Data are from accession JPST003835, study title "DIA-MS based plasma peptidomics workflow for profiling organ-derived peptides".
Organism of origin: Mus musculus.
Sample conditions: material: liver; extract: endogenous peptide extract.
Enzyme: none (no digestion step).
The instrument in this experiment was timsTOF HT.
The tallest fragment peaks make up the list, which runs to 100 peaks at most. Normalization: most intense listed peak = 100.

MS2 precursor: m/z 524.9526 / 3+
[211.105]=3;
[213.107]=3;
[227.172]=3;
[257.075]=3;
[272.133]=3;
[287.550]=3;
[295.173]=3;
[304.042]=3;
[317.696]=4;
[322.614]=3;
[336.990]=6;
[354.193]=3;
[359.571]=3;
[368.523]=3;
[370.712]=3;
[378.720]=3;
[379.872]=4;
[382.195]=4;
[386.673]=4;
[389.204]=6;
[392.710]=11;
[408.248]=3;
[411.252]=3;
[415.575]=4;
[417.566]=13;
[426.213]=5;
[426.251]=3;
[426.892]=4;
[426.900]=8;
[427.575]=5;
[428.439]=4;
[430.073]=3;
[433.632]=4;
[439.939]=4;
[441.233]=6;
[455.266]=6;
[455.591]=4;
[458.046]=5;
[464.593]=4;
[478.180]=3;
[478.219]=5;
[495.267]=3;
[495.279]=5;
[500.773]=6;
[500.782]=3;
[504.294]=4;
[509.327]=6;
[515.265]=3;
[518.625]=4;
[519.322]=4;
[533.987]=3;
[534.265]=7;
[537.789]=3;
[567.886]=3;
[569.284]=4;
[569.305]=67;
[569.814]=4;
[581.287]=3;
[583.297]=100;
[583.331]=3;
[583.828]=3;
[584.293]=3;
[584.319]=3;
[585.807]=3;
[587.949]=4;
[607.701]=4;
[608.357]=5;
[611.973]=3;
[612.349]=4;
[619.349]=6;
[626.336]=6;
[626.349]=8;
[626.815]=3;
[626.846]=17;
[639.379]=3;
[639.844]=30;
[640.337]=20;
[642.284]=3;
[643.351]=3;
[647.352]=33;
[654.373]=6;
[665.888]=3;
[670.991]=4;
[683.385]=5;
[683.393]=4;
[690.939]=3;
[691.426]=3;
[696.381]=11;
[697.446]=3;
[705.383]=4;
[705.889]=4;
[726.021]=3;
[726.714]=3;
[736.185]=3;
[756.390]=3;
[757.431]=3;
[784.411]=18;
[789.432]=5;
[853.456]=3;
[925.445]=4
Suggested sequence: DRVYIHPFHLLY
Probability correct: 99%
Formula: C77H109N19O17; Share of listed intensity explained: 35%; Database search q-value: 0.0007; Protein: Angiotensinogen (Agt, P11859); Position in protein: 25-36; Species: Mus musculus; Measured neutral mass: 1571.836 Da; Order taken from the database: D1-R2, V3-Y4, F8-H9
Interpreted peaks: 272.133 = b2 | 392.710 = b6++ | 408.248 = y3 | 441.233 = b7++ | 495.267 = internal IHPF | 534.265 = b4 | 583.297 = b9++ | 608.357 = internal PFHLL | 639.844 = b10++ | 647.352 = b5 | 696.381 = b11++ | 784.411 = b6 | 789.432 = y6